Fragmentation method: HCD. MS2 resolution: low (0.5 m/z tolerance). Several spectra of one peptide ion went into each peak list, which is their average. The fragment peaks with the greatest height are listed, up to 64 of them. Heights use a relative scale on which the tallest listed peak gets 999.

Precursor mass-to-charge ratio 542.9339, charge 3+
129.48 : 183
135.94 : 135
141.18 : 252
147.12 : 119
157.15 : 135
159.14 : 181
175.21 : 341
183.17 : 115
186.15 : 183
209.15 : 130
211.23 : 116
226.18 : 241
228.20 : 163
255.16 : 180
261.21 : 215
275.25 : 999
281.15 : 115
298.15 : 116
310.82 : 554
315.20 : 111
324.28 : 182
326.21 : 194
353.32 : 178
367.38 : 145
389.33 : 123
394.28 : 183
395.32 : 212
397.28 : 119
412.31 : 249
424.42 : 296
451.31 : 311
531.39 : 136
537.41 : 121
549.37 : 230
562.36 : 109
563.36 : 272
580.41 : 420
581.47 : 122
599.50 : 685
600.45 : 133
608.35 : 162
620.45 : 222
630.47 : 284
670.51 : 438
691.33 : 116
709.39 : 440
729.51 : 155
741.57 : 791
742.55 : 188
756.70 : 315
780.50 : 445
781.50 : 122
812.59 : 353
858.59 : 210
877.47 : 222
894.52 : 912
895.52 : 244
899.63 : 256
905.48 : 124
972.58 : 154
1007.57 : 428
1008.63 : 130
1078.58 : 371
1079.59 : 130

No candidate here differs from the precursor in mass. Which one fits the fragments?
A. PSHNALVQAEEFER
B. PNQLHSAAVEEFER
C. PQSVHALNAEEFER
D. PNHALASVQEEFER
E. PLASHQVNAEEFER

C, sequence PQSVHALNAEEFER.

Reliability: confident, 99%
Ions assigned: 157.15 y1-H2O or b3++, 175.21 y1, 209.15 b2-NH3, 226.18 b2, 275.25 b5++, 310.82 b6++, 367.38 b7++, 394.28 b4-H2O, 395.32 b4-NH3, 412.31 b4, 424.42 b8++, 451.31 y3, 549.37 b5, 562.36 y4-H2O, 563.36 y4-NH3, 580.41 y4, 581.47 y4 13C, 608.35 y10++, 620.45 b6, 709.39 y5, 780.50 y6, 781.50 y6 13C, 877.47 y7-NH3, 894.52 y7, 895.52 y7 13C, 1007.57 y8, 1008.63 y8 13C, 1078.58 y9, 1079.59 y9 13C